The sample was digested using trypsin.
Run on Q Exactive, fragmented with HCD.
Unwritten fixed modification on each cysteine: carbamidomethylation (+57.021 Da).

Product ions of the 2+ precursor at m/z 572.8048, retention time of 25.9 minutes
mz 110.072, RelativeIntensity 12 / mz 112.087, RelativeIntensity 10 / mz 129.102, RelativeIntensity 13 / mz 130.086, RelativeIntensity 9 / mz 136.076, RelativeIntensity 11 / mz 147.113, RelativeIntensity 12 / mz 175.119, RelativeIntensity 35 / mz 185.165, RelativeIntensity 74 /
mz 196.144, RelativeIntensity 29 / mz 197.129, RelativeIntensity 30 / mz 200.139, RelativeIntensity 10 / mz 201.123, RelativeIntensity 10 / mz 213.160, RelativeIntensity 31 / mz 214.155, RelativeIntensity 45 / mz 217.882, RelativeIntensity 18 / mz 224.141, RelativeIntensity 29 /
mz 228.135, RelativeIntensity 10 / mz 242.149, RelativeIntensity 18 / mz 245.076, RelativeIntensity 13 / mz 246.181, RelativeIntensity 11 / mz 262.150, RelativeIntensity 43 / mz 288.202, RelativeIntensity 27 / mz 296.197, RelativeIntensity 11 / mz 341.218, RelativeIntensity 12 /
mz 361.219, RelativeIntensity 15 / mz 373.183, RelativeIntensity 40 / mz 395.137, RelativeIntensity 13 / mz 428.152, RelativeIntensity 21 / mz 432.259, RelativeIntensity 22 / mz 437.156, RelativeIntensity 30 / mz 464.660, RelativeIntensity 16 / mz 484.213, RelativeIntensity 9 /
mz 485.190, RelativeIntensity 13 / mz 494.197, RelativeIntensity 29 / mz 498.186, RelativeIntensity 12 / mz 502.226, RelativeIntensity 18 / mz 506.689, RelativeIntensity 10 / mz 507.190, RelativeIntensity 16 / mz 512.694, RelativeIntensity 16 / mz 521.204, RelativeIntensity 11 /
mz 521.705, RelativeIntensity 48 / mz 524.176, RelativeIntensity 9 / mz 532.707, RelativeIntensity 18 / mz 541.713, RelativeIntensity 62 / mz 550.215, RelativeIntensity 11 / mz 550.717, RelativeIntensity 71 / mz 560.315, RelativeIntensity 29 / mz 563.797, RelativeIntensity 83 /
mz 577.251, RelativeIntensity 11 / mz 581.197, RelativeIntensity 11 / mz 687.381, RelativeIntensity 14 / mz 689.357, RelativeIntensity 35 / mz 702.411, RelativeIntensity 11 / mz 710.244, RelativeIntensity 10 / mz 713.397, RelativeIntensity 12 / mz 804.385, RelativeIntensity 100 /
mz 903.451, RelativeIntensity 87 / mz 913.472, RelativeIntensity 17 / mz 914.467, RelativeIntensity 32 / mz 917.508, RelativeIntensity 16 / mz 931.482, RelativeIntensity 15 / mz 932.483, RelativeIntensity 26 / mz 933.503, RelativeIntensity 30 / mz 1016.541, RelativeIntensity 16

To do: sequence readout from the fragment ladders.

The neutral mass of the precursor (m/z 572.8048, 2+) is 1143.595 Da.

y ladder from the C-terminus, baseline water + proton = 19.018:
y1 175.119: +156.101 = R
y2 262.150: +87.031 = S
y3 361.219: +99.069 = V
y4 432.259: +71.040 = A
y5 560.315: +128.056 = Q
y6 689.357: +129.042 = E
y7 804.385: +115.028 = perhaps D
y8 903.451: +99.066 = V
y9 1016.541: +113.090 = L/I
Intact peptide (MH+) less the final y ion: 128.06 = Q

b ions, from the N-terminus, starting at a proton (1.007):
b2 242.149: +241.142 = a gap (could be L/I + Q, in either order)
b3 341.218: +99.069 = V

These singly charged ions give only part of the sequence: QLV[115.028]EQAVSR. Mass does not tell L from I, so L stands for either.

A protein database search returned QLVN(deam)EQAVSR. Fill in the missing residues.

115.028 Da is N(deam), whose residues add up to 115.027.
Peptide mass: 1143.588 Da (calculated).

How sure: 99%
Labelled peaks: {"R-NH3 immonium": 112.087, "y1": 175.119, "a2": 214.155, "b2-H2O": 224.141, "b2": 242.149, "y2": 262.150, "b3": 341.218, "y3": 361.219, "y4": 432.259, "y5": 560.315, "precursor-H2O²⁺": 563.797, "y6": 689.357, "y7": 804.385, "y8": 903.451, "y9": 1016.541}